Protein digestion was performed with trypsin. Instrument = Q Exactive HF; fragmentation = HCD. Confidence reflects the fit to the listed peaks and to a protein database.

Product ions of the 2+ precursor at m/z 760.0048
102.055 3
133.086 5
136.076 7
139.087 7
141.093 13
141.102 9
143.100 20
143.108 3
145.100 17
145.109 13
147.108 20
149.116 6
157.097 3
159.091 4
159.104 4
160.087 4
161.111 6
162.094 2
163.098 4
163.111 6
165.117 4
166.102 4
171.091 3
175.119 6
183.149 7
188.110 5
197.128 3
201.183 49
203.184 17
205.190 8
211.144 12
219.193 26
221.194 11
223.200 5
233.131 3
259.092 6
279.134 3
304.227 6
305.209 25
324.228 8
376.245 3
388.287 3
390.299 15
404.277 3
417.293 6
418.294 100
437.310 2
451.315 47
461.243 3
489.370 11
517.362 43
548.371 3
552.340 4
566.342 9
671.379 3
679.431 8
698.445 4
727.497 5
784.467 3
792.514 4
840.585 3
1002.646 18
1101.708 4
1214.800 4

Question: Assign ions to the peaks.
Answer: 451.32 y1 +K(itraq8) | 566.34 y2 +D | 679.43 y3 +L | 792.51 y4 +I | 1002.65 y6 +PL | 1101.71 y7 +V | 418.29 b1 +(itraq8)-L | 517.36 b2 +V | 727.50 b4 +PL | 840.59 b5 +I | 390.30 a1 | 489.37 a2 | 324.23 internal PLI | 437.31 internal PLIL | 552.34 internal PLILD | 305.21 whole tag

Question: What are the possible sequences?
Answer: (itraq8)-LVPLILDK(itraq8), almost certain, 99%

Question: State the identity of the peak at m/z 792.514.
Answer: mz=792.514; ion=y4; description=the last 4 residues (ILDK), charge 1+

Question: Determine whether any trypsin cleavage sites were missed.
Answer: Missed sites: 0.

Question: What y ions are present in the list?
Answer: y1, y2, y3, y4, y6 and y7.